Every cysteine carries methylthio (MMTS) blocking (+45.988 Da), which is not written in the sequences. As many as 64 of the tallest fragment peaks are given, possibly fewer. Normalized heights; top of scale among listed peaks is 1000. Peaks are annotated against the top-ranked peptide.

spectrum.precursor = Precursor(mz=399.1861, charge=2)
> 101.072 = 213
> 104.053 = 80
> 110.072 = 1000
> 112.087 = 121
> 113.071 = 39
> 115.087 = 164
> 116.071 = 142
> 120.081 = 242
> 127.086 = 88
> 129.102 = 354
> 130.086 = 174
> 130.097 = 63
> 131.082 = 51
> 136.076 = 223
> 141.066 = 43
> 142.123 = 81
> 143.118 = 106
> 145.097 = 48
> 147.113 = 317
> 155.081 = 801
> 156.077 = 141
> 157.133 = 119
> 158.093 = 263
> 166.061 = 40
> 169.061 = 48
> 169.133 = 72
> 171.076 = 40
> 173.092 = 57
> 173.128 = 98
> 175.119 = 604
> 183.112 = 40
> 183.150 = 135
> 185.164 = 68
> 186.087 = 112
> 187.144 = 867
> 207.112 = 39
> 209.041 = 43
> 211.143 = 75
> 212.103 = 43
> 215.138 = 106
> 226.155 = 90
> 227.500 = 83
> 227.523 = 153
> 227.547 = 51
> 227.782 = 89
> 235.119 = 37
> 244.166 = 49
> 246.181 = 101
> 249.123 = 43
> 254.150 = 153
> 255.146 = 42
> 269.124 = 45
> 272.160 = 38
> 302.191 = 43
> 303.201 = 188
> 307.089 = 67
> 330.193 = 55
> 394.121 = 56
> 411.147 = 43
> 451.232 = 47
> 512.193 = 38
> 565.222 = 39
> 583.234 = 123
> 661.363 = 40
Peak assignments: 175.119 [y1], 411.147 [y3], 512.193 [y4], 583.234 [y5], 215.138 [b2], 158.093 [y1-NH3], 307.089 [y2-NH3], 394.121 [y3-NH3], 565.222 [y5-H2O], 187.144 [a2], 112.087 [imm(R-NH3)]
First choice: TLATSCR, 90%
Modified residues: only the fixed ones
Formula: C30H56N10O11S2
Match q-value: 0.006
From protein: Phosphatidylinositol 3,4,5-trisphosphate 5-phosphatase 2 (INPPL1, O15357)
Species: Homo sapiens
Measured neutral mass: 796.358 Da
Order not fixed by the main ion series: T1-L2, S5-C6

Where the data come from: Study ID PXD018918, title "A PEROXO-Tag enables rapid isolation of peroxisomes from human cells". The origin of the sample is Homo sapiens. Enzymatic digestion was performed using trypsin. These spectra were measured on Q Exactive HF-X.